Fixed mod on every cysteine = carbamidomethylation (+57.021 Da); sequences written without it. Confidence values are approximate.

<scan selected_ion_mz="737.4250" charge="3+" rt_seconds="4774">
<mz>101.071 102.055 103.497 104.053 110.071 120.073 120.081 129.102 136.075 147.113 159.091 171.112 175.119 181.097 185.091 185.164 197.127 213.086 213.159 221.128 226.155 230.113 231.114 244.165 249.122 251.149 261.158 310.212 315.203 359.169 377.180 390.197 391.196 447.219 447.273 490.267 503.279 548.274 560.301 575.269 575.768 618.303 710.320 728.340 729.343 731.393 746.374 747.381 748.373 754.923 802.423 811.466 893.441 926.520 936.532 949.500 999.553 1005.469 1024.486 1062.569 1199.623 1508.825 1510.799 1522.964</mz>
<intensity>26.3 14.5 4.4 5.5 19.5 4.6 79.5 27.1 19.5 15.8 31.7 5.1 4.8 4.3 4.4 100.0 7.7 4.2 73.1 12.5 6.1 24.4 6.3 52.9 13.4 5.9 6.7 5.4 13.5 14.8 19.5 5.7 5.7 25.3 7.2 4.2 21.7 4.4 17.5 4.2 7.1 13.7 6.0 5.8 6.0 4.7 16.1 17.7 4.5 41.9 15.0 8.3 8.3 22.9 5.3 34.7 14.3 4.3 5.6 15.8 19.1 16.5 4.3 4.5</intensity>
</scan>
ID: VLFTQLPVLHIFAIN[Deamidated]STAPK [high]
Modifications: deamidation on N15
Formula: C106H168N24O27
Theoretical neutral mass: 2209.2511 Da
Backbone bonds with an ion: 13 of 19
Taxon: Homo sapiens
Peak annotations: 147.113 -> y1, 244.165 -> y2, 315.203 -> y3, 503.279 -> y5, 618.303 -> y6, 731.393 -> y7, 802.423 -> y8, 949.500 -> y9, 1062.569 -> y10, 1199.623 -> y11, 1508.825 -> y14, 754.923 -> y14++, 811.466 -> y15++, 999.553 -> y18++, 213.159 -> b2, 129.102 -> y1-H2O, 226.155 -> y2-H2O, 185.164 -> a2, 197.127 -> PV internal, 221.128 -> FT-CO internal, 230.113 -> TQ internal, 231.114 -> FT-H2O internal, 249.122 -> FT internal, 251.149 -> LH internal, 261.158 -> LF internal, 310.212 -> LPV internal, 359.169 -> FTQ-H2O internal, 377.180 -> FTQ internal, 447.219 -> FAIN[Deamidated] internal, 447.273 -> PVLH internal, 490.267 -> LFTQ internal, 101.071 -> imm. Q, 110.071 -> imm. H, 120.081 -> imm. F

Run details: The sample material stems from Homo sapiens. Experimental condition: material: ejaculated spermatozoa. The protein sample was treated with trypsin for digestion. Fragmentation was carried out by HCD.